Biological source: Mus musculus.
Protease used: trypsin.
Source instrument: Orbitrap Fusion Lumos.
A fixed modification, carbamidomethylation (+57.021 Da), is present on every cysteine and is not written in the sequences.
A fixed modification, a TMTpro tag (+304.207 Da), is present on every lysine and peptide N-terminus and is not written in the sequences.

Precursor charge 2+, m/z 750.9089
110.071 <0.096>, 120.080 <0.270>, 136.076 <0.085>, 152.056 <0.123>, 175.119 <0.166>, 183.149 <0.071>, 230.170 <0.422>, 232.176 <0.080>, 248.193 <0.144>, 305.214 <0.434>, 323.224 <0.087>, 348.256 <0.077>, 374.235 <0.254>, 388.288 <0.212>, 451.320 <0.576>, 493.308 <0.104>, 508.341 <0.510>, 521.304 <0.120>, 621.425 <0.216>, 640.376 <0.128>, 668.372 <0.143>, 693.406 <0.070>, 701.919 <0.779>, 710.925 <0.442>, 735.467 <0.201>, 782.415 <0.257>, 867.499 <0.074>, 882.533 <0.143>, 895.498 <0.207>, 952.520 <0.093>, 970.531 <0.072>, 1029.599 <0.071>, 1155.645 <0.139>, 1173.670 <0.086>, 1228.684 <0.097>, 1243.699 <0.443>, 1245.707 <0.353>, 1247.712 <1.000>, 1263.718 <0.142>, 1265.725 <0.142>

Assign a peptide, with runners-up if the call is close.
* S[Phospho]FFNLGK | 99%

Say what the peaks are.
precursor-H3PO4 2+ = 701.919, y1 = 451.320, y2 = 508.341, intact tag = 305.214, Imm-F = 120.080, b4-H3PO4 = 782.415, y3 = 621.425, b5-H3PO4 = 895.498, y4 = 735.467, y5 = 882.533, b3-H3PO4 = 668.372, b2-H3PO4 = 521.304, b6-H3PO4 = 952.520, y6 = 1029.599

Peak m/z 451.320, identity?
m/z 451.320 is assigned as y1, that is, the last residue (K), charge 1+.

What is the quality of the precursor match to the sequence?
From the calculated m/z, 750.9090, an error of -0.1 ppm follows.

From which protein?
Rho GTPase-activating protein 32 (Arhgap32, Q811P8), residues 662 to 668.